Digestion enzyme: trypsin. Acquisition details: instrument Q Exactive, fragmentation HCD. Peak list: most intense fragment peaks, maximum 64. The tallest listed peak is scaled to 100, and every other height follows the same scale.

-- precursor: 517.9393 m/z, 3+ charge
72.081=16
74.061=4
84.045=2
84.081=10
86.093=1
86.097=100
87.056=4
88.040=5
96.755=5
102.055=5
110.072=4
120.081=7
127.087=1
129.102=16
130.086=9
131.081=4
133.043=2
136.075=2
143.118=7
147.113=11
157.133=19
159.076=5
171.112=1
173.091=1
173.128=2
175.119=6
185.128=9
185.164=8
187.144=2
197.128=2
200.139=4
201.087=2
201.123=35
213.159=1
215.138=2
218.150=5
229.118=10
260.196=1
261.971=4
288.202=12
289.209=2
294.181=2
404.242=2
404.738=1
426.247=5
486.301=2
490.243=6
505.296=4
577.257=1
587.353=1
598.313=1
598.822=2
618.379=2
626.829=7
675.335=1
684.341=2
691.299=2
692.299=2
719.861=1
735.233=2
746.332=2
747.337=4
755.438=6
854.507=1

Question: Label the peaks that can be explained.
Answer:
| m/z | ion |
|---|---|
| 147.113 | y1 +K |
| 74.061 | y1++ |
| 218.150 | y2 +A |
| 505.296 | y5 +TSV |
| 618.379 | y6 +L |
| 755.438 | y7 +H |
| 854.507 | y8 +V |
| 598.313 | y11++ +PDE |
| 626.829 | y12++ +G |
| 684.341 | y13++ +D |
| 719.861 | y14++ +A |
| 185.128 | b2 +IA |
| 129.102 | y1-H2O |
| 130.086 | y1-NH3 |
| 200.139 | y2-H2O |
| 201.123 | y2-NH3 |
| 675.335 | y13-H2O++ |
| 157.133 | a2 |
| 143.118 | VA-CO internal |
| 171.112 | VA internal |
| 187.144 | LT-CO internal |
| 197.128 | LT-H2O internal |
| 215.138 | LT internal |
| 229.118 | EV internal |
| 72.081 | imm V |
| 84.045 | imm E-H2O |
| 84.081 | imm K-NH3 |
| 86.097 | imm L/I |
| 88.040 | imm D |
| 102.055 | imm E |
| 110.072 | imm H |

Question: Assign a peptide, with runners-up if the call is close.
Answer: IADGPDEVHLTSVAK 0.99

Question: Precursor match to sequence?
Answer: The calculated m/z is 517.9386, so the error is +1.3 ppm.